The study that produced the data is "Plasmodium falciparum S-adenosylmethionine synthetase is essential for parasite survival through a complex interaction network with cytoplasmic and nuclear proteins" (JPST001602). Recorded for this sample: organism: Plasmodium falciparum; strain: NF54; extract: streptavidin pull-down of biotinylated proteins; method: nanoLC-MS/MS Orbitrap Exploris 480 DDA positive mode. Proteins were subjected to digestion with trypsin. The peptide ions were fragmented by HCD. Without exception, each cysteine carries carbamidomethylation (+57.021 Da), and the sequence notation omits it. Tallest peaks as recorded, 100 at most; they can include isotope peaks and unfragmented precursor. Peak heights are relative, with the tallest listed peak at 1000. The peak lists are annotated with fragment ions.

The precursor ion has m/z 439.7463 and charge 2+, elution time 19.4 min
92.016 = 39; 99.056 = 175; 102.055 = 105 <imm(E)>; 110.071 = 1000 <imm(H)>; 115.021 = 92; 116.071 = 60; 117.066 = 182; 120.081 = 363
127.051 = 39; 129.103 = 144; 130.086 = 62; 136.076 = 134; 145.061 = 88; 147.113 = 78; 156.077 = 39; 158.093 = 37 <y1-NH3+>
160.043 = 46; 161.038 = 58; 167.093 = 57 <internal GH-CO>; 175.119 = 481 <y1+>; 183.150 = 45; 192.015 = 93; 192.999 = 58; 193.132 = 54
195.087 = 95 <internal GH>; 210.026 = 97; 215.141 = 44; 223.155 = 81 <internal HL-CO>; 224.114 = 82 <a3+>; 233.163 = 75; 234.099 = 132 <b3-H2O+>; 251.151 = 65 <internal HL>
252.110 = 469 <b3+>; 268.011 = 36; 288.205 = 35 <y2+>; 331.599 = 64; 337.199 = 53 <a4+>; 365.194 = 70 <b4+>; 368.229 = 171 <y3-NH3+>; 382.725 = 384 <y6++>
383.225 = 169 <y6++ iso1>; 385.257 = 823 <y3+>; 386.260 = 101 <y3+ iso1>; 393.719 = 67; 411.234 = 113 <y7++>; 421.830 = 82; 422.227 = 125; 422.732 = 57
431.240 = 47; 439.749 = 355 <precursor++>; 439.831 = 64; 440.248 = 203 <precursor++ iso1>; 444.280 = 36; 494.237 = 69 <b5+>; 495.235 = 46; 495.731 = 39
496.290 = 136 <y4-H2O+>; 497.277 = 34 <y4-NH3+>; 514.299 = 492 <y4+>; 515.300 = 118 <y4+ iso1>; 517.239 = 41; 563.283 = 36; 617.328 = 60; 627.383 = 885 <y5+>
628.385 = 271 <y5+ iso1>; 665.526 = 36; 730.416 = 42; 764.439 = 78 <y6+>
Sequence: GGHLEPLR
Confidence: near certain
Mods: none
Cleavages seen: 7 of 7
Specificity: one end was not made by the enzyme
Residues the ladder does not order: none